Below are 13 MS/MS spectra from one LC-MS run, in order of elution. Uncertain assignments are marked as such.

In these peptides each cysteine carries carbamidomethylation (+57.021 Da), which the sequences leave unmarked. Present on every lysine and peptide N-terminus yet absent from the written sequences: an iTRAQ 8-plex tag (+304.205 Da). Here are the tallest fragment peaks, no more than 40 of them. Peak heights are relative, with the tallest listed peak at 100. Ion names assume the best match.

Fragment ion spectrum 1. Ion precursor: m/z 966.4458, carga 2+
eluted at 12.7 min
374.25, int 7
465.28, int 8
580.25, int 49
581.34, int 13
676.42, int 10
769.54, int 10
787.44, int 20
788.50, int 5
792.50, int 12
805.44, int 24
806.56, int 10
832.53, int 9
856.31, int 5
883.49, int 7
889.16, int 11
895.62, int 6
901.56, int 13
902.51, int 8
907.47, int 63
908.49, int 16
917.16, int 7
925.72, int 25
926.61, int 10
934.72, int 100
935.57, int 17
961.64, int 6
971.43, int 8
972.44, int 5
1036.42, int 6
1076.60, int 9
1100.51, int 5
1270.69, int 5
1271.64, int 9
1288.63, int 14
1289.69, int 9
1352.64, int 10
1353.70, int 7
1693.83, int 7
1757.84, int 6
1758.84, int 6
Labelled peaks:
y_6: 676.42
y_7 +R: 832.53
y_8 +E: 961.64
y_9 +D: 1076.60
y_11 +M(ox)E: 1352.64
b_1 +C: 465.28
b_2 +D: 580.25
b_4 +M(ox)E: 856.31
b_5 +D: 971.43
b_6 +E: 1100.51
b_12: 1757.84
y_3-NH3: 374.25
b_2 isotope: 581.34
b_5 isotope: 972.44
y_11 isotope: 1353.70
b_12 isotope: 1758.84
Proposed peptides:
* CDM(ox)EDERVVSSER | probable
Formula: C68[13C]7H126N23[15N]O31S2; Precursor error: +5.3 ppm

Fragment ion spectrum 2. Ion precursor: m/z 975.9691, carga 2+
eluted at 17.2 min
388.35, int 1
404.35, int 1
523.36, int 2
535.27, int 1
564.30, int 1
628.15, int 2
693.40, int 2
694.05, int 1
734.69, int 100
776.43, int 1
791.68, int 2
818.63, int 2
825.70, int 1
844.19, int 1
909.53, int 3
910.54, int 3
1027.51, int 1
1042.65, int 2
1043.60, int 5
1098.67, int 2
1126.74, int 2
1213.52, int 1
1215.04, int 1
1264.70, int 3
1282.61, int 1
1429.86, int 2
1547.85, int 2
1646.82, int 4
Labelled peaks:
y_7: 1042.65
b_3 +VCE: 693.40
b_5 +TD: 909.53
b_10: 1429.86
Proposed peptides:
* VCETDGCSSEAK | probable
Formula: C64[13C]14H131N21[15N]2O30S2; Precursor error: -2.4 ppm

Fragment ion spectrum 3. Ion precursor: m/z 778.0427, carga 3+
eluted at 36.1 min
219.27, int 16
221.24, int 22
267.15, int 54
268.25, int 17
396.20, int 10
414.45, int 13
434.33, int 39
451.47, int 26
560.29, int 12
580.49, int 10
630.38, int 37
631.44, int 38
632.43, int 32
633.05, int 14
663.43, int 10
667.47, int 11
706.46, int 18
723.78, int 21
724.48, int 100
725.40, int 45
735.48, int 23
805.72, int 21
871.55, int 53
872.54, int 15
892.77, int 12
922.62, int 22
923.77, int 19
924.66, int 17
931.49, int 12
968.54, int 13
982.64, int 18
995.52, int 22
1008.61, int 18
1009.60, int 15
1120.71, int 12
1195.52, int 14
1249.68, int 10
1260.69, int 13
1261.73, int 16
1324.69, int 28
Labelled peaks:
y_1 +K: 451.47
y_2 +E: 580.49
y_3 +S: 667.47
y_4 +G: 724.48
y_5 +F: 871.55
y_6 +H: 1008.61
b_1 +E: 434.33
b_4 +GED: 735.48
b_6 +M(ox)I: 995.52
b_8 +AE: 1195.52
b_9 +E: 1324.69
y_4-H2O: 706.46
y_8-NH3: 1249.68
y_4 isotope: 725.40
y_5 isotope: 872.54
Proposed peptides:
* EGEDM(ox)IAEEHFGSEK | confident
Formula: C85[13C]14H154N24[15N]2O36S; Precursor error: -3.7 ppm

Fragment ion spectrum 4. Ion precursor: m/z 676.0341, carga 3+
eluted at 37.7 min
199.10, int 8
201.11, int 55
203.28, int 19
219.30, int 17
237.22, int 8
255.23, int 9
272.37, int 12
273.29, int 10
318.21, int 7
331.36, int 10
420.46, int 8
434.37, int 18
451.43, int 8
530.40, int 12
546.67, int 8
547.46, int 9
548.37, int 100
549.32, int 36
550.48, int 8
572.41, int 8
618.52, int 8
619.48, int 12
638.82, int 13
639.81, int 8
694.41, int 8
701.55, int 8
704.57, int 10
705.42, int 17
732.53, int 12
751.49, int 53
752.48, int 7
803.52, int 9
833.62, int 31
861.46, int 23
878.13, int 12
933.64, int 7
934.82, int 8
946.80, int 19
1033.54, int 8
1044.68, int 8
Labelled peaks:
y_2 +PR: 272.37
y_3 +K: 704.57
y_4 +E: 833.62
y_5 +L: 946.80
y_8²⁺ +LSE: 638.82
b_1 +E: 434.37
b_4 +DSD: 751.49
b_10²⁺: 878.13
y_2-NH3: 255.23
b_6-H2O: 933.64
b_4 isotope: 752.48
Proposed peptides:
* EDSDLSELEKPR | confident
Formula: C72[13C]14H144N22[15N]2O31; Precursor error: -1.7 ppm

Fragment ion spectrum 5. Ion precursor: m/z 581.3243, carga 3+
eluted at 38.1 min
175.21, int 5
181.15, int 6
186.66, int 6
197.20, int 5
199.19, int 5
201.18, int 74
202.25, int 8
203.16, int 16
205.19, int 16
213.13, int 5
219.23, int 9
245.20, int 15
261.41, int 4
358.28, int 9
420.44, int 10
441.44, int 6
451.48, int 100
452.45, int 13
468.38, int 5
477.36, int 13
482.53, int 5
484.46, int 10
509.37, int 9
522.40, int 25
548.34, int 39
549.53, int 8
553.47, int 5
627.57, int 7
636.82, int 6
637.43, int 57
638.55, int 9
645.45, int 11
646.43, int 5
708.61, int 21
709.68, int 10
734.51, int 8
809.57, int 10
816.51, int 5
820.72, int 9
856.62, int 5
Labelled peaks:
y_1 +K: 451.48
y_2 +A: 522.40
y_3 +D: 637.43
y_4 +A: 708.61
y_5 +T: 809.57
b_1 +D: 420.44
b_2 +G: 477.36
b_5 +VPM(ox): 820.72
b_8²⁺ +LTA: 553.47
a_3: 548.34
a_4: 645.45
y_1 isotope: 452.45
y_3 isotope: 638.55
y_4 isotope: 709.68
Proposed peptides:
* DGVPM(ox)LTADAK | confident
Formula: C61[13C]14H128N18[15N]2O24S; Precursor error: -1.8 ppm

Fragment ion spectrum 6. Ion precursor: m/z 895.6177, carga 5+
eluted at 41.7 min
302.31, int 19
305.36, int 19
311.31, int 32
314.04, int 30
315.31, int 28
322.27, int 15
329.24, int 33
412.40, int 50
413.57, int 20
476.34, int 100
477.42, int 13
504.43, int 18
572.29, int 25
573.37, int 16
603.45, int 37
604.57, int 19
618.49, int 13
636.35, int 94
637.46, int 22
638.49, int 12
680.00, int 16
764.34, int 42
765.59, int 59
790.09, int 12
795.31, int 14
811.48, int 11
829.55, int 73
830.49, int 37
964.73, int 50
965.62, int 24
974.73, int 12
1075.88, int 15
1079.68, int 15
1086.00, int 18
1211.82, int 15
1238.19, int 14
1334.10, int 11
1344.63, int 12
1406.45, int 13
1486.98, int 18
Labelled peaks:
y_2 +M(ox)R: 322.27
y_4 +PG: 476.34
y_5 +C: 636.35
y_6 +Q: 764.34
b_2 +QA: 504.43
b_3 +V: 603.45
b_3²⁺: 302.31
b_35³⁺: 1334.10
y_4 isotope: 477.42
b_3 isotope: 604.57
y_5 isotope: 637.46
Proposed peptides:
* QAVPSIGSQANSEDRHLVDQM(ox)PDSSDSPAGLAEQCPGM(ox)R | possible

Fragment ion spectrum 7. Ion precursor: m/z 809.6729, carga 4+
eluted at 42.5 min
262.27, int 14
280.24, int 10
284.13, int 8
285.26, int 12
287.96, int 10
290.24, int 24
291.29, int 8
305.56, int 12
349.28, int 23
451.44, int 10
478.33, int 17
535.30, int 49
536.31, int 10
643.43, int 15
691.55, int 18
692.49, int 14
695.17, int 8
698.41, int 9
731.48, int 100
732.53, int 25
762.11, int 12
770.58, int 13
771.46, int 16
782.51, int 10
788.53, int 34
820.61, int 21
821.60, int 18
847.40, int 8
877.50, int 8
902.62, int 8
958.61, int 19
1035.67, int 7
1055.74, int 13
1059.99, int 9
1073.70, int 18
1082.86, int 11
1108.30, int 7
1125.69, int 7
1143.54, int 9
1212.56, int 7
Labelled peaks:
y_2 +SR: 262.27
y_3 +S: 349.28
y_4 +E: 478.33
y_5 +G: 535.30
y_7 +PV: 731.48
y_8 +G: 788.53
y_9²⁺ +L: 451.44
y_10 +G: 958.61
y_12 +AN: 1143.54
b_4: 691.55
b_11²⁺: 847.40
b_16²⁺: 1082.86
y_8-H2O: 770.58
y_8-NH3: 771.46
y_12-H2O: 1125.69
b_16-H2O²⁺: 1073.70
b_5 or y_17-H2O²⁺: 820.61
y_5 isotope: 536.31
y_7 isotope: 732.53
Proposed peptides:
* SGLEEPGKDGDGQTLANGLGPVGESSR | confident
Formula: C121[13C]14H223N39[15N]2O50; Precursor error: +1.5 ppm

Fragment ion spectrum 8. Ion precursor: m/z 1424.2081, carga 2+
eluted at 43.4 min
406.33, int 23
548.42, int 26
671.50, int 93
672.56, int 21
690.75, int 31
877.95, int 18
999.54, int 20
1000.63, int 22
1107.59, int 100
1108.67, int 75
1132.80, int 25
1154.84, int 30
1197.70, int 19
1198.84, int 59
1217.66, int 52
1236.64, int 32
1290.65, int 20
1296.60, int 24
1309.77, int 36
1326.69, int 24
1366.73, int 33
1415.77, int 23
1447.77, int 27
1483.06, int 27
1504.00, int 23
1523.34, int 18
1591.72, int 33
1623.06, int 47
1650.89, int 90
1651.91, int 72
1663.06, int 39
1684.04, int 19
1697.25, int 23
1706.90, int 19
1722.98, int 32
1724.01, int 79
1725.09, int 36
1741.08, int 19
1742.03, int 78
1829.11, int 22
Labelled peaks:
y_11: 999.54
y_13 +PT: 1197.70
y_14 +E: 1326.69
y_15 +R: 1483.06
y_17 +EE: 1741.08
b_4: 671.50
b_8: 1107.59
b_9 +E: 1236.64
b_12 +ERE: 1650.89
y_14-NH3: 1309.77
y_17-NH3: 1724.01
b_4 isotope: 672.56
b_8 isotope: 1108.67
b_12 isotope: 1651.91
y_17-NH3 isotope: 1725.09
Proposed peptides:
* GPPDFSSDEEREPTPVLGSGASVGR | probable
Formula: C114[13C]7H191N34[15N]O44; Precursor error: +1.0 ppm

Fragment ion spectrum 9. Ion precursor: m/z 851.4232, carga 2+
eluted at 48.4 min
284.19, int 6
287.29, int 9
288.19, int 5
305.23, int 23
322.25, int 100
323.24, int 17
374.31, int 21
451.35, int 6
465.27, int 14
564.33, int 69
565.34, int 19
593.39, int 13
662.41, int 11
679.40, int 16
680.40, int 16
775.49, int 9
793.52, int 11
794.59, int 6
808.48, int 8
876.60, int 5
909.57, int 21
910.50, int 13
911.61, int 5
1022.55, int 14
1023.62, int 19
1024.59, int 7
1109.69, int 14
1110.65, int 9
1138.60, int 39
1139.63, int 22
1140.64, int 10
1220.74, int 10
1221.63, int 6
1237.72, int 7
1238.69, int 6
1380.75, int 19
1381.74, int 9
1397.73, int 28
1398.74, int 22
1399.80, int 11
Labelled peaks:
y_2 +FR: 322.25
y_3 +E: 451.35
y_4 +L: 564.33
y_5 +D: 679.40
y_6 +E: 808.48
y_7 +T: 909.57
y_8 +L: 1022.55
y_9 +S: 1109.69
y_10 +Q: 1237.72
b_1 +C: 465.27
b_2 +Q: 593.39
b_3 +S: 680.40
b_4 +L: 793.52
b_6 +TE: 1023.62
b_7 +D: 1138.60
b_9 +LE: 1380.75
y_2-NH3: 305.23
y_10-NH3: 1220.74
b_4-H2O: 775.49
b_5-H2O: 876.60
b_3-H2O or y_5-NH3: 662.41
b_4 isotope: 794.59
y_7 isotope: 910.50
b_6 isotope: 1024.59
y_9 isotope: 1110.65
b_7 isotope: 1139.63
y_10-NH3 isotope: 1221.63
y_10 isotope: 1238.69
b_9 isotope: 1381.74
Proposed peptides:
* CQSLTEDLEFR | confident
Formula: C65[13C]7H116N19[15N]O25S; Precursor error: -1.6 ppm

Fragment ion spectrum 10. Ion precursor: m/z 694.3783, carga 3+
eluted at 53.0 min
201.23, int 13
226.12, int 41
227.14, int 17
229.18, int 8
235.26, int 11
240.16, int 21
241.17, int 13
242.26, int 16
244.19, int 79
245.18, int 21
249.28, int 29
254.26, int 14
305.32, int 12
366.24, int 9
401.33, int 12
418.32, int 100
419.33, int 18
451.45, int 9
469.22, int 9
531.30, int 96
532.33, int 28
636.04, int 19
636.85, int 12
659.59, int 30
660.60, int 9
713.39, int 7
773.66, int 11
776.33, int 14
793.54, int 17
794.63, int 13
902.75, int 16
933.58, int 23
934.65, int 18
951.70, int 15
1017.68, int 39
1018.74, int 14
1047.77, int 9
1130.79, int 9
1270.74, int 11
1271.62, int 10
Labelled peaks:
y_3 +NER: 418.32
y_4 +L: 531.30
y_6 +VY: 793.54
y_8 +GT: 951.70
b_3 +LLQ: 659.59
b_4 +N: 773.66
b_5 +E: 902.75
b_6 +D: 1017.68
b_7 +L: 1130.79
y_3-NH3: 401.33
y_8-H2O: 933.58
b_9-H2O: 1270.74
b_9-H2O²⁺: 636.04
b_11²⁺ or y_13²⁺: 776.33
y_3 isotope: 419.33
y_4 isotope: 532.33
b_3 isotope: 660.60
y_8-H2O isotope: 934.65
b_6 isotope: 1018.74
b_9-H2O isotope: 1271.62
Proposed peptides:
* LLQNEDLGTVYLNER | confident
Formula: C84[13C]7H149N24[15N]O30; Precursor error: +1.1 ppm

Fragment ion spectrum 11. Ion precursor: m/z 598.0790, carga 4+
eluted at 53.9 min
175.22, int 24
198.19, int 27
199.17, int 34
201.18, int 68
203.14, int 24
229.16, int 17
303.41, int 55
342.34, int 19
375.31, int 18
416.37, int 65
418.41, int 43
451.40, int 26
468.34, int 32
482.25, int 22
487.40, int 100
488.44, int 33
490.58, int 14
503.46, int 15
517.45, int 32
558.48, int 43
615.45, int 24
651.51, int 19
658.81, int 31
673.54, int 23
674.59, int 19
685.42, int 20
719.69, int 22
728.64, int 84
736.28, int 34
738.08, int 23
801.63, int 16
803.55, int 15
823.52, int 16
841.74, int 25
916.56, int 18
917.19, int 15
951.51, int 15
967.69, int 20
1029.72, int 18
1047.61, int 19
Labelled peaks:
y_1 +R: 175.22
y_2 +Q: 303.41
y_3 +I: 416.37
y_4 +A: 487.40
y_5 +A: 558.48
y_6 +D: 673.54
y_13²⁺: 736.28
b_1 +L: 418.41
b_2 +V: 517.45
b_11²⁺: 738.08
b_14²⁺ +EID: 916.56
y_4 isotope: 488.44
Proposed peptides:
* LVSDTVGQRVDEIDAAIQR | confident
Formula: C94[13C]7H173N30[15N]O35; Precursor error: -1.9 ppm

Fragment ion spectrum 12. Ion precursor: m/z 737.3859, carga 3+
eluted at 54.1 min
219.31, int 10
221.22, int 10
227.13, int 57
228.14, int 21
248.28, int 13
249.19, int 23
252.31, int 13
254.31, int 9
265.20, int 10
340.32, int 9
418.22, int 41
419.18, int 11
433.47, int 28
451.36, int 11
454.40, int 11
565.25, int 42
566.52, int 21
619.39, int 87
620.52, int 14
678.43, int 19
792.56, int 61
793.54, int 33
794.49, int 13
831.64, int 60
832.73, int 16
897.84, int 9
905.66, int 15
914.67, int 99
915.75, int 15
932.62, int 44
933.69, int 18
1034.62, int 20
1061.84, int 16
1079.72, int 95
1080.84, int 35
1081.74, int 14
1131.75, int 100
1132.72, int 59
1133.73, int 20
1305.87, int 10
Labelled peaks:
y_3 +NER: 418.22
y_4 +M(ox): 565.25
y_5 +L: 678.43
y_6 +N: 792.56
y_7 +I: 905.66
y_8 +E: 1034.62
y_9 +P: 1131.75
y_9²⁺: 566.52
b_1 +Q: 433.47
b_3 +AD: 619.39
b_5 +IV: 831.64
b_6 +T: 932.62
b_7 +F: 1079.72
b_9 +PE: 1305.87
b_6-H2O: 914.67
b_7-H2O: 1061.84
y_3 isotope: 419.18
b_3 isotope: 620.52
y_6 isotope: 793.54
b_5 isotope: 832.73
b_6-H2O isotope: 915.75
b_6 isotope: 933.69
b_7 isotope: 1080.84
y_9 isotope: 1132.72
Proposed peptides:
* QADIVTFPEINLM(ox)NER | confident
Formula: C89[13C]7H156N25[15N]O31S; Precursor error: +0.1 ppm

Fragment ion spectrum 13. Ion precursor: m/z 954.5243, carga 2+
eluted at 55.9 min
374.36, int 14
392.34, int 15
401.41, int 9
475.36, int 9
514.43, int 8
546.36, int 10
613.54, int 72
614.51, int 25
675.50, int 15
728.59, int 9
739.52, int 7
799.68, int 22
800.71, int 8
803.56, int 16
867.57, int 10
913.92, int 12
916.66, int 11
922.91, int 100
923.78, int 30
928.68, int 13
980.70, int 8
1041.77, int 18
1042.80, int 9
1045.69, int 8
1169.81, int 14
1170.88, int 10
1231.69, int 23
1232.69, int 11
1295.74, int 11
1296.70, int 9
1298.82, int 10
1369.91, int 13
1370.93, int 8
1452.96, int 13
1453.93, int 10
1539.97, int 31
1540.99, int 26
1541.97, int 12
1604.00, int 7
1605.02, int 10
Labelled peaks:
y_3 +LLR: 401.41
y_4 +I: 514.43
y_5 +V: 613.54
y_6 +D: 728.59
y_7 +A: 799.68
y_8 +E: 928.68
y_9 +I: 1041.77
y_10 +Q: 1169.81
y_11 +E: 1298.82
y_12 +A: 1369.91
b_1 +S: 392.34
b_4 +M(ox)AE: 739.52
b_5 +Q: 867.57
b_6 +I: 980.70
b_9 +EAD: 1295.74
b_12-NH3: 1604.00
y_5 isotope: 614.51
y_7 isotope: 800.71
y_9 isotope: 1042.80
y_10 isotope: 1170.88
b_9 isotope: 1296.70
y_12 isotope: 1370.93
Proposed peptides:
* SM(ox)AEQIEADVILLR | confident
Formula: C75[13C]7H142N21[15N]O27S; Precursor error: -0.0 ppm

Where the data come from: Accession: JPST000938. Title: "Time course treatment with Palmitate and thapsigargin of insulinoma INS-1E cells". The sample comes from Rattus rattus. Experimental condition: material: INS-1E insulinoma cells; strain: INS-1E. Peptides were generated by digestion with trypsin. Instrument: LTQ Orbitrap Velos; fragmentation: CID. Fragments were measured at unit resolution, so match them within 0.5 m/z.